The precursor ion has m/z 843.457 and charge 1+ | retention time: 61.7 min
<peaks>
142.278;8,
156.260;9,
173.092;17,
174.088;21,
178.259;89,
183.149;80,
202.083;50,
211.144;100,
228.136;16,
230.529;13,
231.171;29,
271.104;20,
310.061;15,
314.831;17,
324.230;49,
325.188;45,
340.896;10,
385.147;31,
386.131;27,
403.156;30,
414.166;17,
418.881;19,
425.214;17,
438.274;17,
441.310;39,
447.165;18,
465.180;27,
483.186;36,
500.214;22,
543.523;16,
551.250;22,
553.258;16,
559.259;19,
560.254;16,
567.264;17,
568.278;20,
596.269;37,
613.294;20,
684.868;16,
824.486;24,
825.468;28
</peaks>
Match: NSSNPIIV
ID confidence: very strong
Lower-ranked matches: none in contention
Modified residues: none
Chemical formula: C36H62N10O13
Theoretical neutral mass: 842.4498 Da
Matched intensity: 40%
Bonds covered: 4 of 7
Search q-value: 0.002
Protein match: Small ribosomal subunit protein RACK1 (RACK1, P63244)
Precursor neutral mass: 842.450 Da
Fragment ions:
<peaks>
142.278;8 none,
156.260;9 none,
173.092;17 none,
174.088;21 a2,
178.259;89 none,
183.149;80 none,
202.083;50 b2,
211.144;100 none,
228.136;16 none,
230.529;13 none,
231.171;29 y2,
271.104;20 none,
310.061;15 none,
314.831;17 none,
324.230;49 int(PII),
325.188;45 int(NPI),
340.896;10 none,
385.147;31 b4-H2O,
386.131;27 b4-NH3,
403.156;30 b4,
414.166;17 none,
418.881;19 none,
425.214;17 none,
438.274;17 int(NPII),
441.310;39 y4,
447.165;18 none,
465.180;27 none,
483.186;36 b5-NH3,
500.214;22 b5,
543.523;16 none,
551.250;22 none,
553.258;16 none,
559.259;19 none,
560.254;16 none,
567.264;17 none,
568.278;20 none,
596.269;37 b6-NH3,
613.294;20 b6,
684.868;16 none,
824.486;24 none,
825.468;28 none
</peaks>

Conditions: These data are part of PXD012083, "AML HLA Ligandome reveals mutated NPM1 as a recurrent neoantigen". Derived from Homo sapiens. The sample: clinical group: acute myeloid leukemia; extract: HLA-bound peptides (immunoprecipitation). Which protease was used? None; the peptides were measured undigested. Peptide fragmentation: HCD.